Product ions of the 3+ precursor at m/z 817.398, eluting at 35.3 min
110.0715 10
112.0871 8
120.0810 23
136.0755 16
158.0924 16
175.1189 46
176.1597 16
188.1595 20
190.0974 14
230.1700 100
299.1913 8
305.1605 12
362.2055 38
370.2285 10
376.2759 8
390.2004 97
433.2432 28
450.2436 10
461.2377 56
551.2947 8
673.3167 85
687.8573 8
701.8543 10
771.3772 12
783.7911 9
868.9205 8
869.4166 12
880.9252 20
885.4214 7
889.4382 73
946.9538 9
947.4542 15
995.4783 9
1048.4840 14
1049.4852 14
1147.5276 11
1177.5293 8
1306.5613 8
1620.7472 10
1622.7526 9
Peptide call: (+229.16)-C(+57.02)APN(+0.98)NK(+229.16)EEYNGYTGAFR [secure, 99%]
Mods: a TMT 6/10/11-plex tag on the N-terminus, carbamidomethylation on C1, deamidation on N4 and a TMT 6/10/11-plex tag on K6 | Elemental formula: C101[13C]8H162N26[15N]2O34S | Theoretical neutral mass: 2449.1738 Da | Intensity explained: 85%
Explained peaks: y1 = 175.1189, y4 = 450.2436, y5 = 551.2947, y7 = 771.3772, y8 = 885.4214, y9 = 1048.4840, y10 = 1177.5293, y11 = 1306.5613, y13^2 = 889.4382, y14^2 = 946.9538, y15^2 = 995.4783, b1 = 390.2004, b2 = 461.2377, b4 = 673.3167, b8^2 = 701.8543, b11^2 = 868.9205, y1-NH3 = 158.0924, y2-NH3 = 305.1605, y13-NH3^2 = 880.9252, a1 = 362.2055, a2 = 433.2432, imm. R-NH3 = 112.0871, imm. F = 120.0810, imm. Y = 136.0755, cleaved tag = 230.1700, b11^2 isotope = 869.4166, y14^2 isotope = 947.4542, y9 isotope = 1049.4852

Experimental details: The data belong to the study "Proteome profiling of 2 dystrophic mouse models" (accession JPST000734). The origin of the sample is Mus musculus. Sample conditions: strain: C57BL/6 background; material: tibialis anterior muscle; health: mixed: healthy and Duchenne muscular dystrophy models; multiplexed genotypes: wild type, mdx, mdx52 (3 mice each); fraction: IEF fraction 59. Cleaved with trypsin. How were the spectra acquired? On Q Exactive, using HCD.